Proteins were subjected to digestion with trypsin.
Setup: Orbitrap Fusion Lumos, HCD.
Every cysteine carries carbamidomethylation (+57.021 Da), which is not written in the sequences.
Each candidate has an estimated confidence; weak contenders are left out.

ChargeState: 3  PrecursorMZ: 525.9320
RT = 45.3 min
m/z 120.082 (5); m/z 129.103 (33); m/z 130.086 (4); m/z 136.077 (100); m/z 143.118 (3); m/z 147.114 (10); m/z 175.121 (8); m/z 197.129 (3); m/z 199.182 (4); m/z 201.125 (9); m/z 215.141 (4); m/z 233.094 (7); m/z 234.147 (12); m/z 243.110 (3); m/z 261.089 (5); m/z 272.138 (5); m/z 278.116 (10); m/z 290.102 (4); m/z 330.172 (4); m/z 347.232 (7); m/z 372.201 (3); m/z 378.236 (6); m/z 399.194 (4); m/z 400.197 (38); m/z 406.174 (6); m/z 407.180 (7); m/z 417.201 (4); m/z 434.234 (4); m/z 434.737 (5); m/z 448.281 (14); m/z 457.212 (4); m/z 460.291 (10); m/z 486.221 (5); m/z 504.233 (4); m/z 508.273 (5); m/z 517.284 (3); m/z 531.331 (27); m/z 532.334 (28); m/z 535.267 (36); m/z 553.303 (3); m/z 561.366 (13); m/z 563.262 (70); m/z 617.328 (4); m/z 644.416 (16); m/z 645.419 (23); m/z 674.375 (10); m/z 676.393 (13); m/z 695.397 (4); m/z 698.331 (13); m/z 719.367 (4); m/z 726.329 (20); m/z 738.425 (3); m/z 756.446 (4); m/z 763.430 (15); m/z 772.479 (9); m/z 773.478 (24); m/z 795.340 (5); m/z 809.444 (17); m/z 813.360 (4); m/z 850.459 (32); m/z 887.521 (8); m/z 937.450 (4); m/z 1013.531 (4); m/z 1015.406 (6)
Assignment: RDQYYSSDITLSK
ID confidence: firm
Other possibilities: -
Mods: none; Error: +10.5 ppm; Intensity explained: 62%; Bonds covered: 11 of 12
Fragment assignments:
136.077 Imm-Y
563.262 b4
400.197 b3
535.267 a4
129.103 y1-H2O
850.459 y8
726.329 b5
763.430 y7
448.281 y4
698.331 a5
676.393 y6
561.366 y5
234.147 y2
147.114 y1
201.125 internal LS
407.180 b6++
347.232 y3
272.138 b2
215.141 internal IT
417.201 internal SDIT
1013.531 y9
330.172 internal DIT
130.086 y1-NH3
813.360 b6
290.102 internal SSD
197.129 internal IT-H2O
372.201 a3